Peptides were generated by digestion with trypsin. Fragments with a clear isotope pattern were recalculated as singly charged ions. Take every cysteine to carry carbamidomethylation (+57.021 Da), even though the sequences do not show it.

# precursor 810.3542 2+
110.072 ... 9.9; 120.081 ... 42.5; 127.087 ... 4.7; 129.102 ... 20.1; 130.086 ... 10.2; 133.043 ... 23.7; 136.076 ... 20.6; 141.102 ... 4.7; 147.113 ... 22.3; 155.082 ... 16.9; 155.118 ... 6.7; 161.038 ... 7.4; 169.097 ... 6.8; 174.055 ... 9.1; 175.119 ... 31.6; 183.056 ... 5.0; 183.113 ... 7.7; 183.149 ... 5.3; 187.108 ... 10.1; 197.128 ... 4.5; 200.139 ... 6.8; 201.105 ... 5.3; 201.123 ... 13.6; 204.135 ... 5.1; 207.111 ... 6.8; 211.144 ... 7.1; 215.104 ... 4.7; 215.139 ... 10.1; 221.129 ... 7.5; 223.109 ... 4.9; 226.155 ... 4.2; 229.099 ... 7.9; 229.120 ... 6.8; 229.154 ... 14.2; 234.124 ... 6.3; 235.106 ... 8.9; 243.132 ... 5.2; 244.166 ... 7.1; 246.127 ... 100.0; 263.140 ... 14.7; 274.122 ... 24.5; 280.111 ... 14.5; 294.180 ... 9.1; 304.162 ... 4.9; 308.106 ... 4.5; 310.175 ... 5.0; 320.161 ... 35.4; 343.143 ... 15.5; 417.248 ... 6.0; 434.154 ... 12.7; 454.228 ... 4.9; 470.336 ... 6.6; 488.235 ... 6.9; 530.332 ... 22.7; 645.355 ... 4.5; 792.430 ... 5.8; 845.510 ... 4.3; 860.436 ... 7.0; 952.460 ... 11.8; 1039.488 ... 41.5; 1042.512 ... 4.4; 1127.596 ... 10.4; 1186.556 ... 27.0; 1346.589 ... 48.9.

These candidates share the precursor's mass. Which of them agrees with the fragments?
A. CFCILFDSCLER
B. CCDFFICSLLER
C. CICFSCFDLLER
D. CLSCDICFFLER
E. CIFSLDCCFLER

Selected: C, CICFSCFDLLER.

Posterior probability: 99%
Peak labels:
m/z 175.119: y1+
m/z 304.162: y2+
m/z 417.248: y3+
m/z 530.332: y4+
m/z 645.355: y5+
m/z 792.430: y6+
m/z 952.460: y7+
m/z 1039.488: y8+
m/z 1186.556: y9+
m/z 1346.589: y10+
m/z 274.122: b2+
m/z 434.154: b3+
m/z 133.043: a1+
m/z 246.127: a2+
m/z 201.123: internal-DL-CO
m/z 207.111: internal-FS-CO
m/z 215.139: internal-LE-CO
m/z 229.120: internal-DL
m/z 235.106: internal-FS
m/z 243.132: internal-LE
m/z 280.111: internal-CF-CO
m/z 308.106: internal-CF
m/z 120.081: immonium F